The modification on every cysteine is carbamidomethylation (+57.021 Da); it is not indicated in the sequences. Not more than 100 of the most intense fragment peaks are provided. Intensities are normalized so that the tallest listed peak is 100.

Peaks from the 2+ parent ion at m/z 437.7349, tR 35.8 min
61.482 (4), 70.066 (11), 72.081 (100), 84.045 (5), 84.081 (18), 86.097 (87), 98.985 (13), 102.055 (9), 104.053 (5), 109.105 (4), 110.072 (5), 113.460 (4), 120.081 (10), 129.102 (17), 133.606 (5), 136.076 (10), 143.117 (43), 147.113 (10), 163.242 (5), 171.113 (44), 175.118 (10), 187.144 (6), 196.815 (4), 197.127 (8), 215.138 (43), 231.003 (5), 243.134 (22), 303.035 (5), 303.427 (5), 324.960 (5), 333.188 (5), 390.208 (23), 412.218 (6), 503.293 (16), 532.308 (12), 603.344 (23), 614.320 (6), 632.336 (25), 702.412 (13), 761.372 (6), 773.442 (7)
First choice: LEELGGTR - very strong, 99%
Modified residues: none
Precursor error: -0.4 ppm
Matched intensity: 39%
Cleavages seen: 6 of 7
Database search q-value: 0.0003
Source protein: Sulfite reductase (Flavoprotein alpha-subunit) (BATR1942_14675, A0ABM5M1E1)
Position in protein: 176-183
Organism: Bacillus atrophaeus
Precursor neutral mass: 873.455 Da
Annotation: 84.045 [immonium E-18], 86.097 [immonium L/I], 102.055 [immonium E], 175.118 [y1], 215.138 [a2], 243.134 [b2], 333.188 [y3], 390.208 [y4], 503.293 [y5], 614.320 [y6-18], 632.336 [y6], 761.372 [y7]

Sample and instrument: The sample was sourced from Bacillus atrophaeus ATCC 9372. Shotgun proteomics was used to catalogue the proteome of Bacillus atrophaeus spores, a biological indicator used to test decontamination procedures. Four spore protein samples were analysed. Enzyme: trypsin. The measurements were made on Q Exactive HF.